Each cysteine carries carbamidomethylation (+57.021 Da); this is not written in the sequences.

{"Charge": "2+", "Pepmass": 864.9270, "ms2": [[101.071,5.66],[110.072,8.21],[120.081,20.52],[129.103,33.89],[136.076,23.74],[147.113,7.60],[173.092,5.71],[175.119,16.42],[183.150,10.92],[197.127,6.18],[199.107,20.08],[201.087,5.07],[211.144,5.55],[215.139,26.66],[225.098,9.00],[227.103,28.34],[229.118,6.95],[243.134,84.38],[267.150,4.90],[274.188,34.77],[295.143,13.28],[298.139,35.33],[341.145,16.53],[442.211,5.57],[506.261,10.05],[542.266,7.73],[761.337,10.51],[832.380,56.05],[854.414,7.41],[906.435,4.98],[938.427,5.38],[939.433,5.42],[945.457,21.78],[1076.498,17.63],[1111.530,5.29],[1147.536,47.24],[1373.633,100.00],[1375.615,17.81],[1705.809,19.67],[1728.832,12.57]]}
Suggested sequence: LEIPEAMLAQDEDVR (confident)
PTMs: none | Molecular formula: C73H121N19O27S | Error: -0.3 ppm | Share of listed intensity explained: 70% | Backbone bonds with an ion: 9 of 14 | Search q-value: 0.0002
Identified fragments:
175.119: y1
274.188: y2
761.337: y6
832.380: y7
945.457: y8
1076.498: y9
1147.536: y10
1373.633: y12
243.134: b2
215.139: a2
1728.832: p
173.092: int. EA-CO
183.150: int. IP-CO
199.107: int. PE-CO
201.087: int. EA
211.144: int. IP
227.103: int. PE
298.139: int. PEA
542.266: int. PEAML
101.071: imm(Q)

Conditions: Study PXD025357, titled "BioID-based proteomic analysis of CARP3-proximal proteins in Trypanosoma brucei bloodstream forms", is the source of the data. Taxon: Trypanosoma brucei. Experimental condition: material: cells; time: bloodstream form. The peptides result from digestion with trypsin. Run on Q Exactive. Note that fragments of known charge are reported as if singly charged.